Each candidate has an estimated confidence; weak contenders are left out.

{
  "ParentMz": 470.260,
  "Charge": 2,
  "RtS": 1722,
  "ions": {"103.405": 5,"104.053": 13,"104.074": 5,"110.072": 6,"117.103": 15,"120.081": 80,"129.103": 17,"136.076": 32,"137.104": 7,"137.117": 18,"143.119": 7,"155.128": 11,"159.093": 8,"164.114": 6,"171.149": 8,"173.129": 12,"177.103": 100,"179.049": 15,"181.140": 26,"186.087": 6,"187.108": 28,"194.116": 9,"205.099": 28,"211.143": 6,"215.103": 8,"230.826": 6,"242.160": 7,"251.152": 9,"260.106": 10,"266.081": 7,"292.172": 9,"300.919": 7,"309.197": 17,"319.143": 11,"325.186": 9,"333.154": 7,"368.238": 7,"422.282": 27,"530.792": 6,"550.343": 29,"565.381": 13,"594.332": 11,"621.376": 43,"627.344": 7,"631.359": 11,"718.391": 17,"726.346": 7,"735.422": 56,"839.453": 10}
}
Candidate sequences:
1) GFNAQLQR[Label:13C(6)] (prob. 0.99)
Formula: C34[13C]6H64N14O12 | Cleavages seen: 6 of 7 | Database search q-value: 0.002 | From protein: Laminin subunit beta-3 (LAMB3, Q13751) | Species: Homo sapiens | Residues the ladder does not order: G1-F2
Fragment assignments:
y1 +R[Label:13C(6)]	181.14
y2 +Q	309.20
y3 +L	422.28
y4 +Q	550.34
y5 +A	621.38
y6 +N	735.42
b2 +GF	205.10
b3 +N	319.14
y1-NH3	164.11
y2-NH3	292.17
y6-NH3	718.39
a2	177.10
internal NA	186.09
immonium F	120.08

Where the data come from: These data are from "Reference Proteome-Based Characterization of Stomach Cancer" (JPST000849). The sample comes from Homo sapiens. Conditions of this sample: strain: MKN-74; material: cells; health: stomach cancer; fraction: fraction 7. Protease: trypsin. Precursors were fragmented using HCD; instrument: Q Exactive.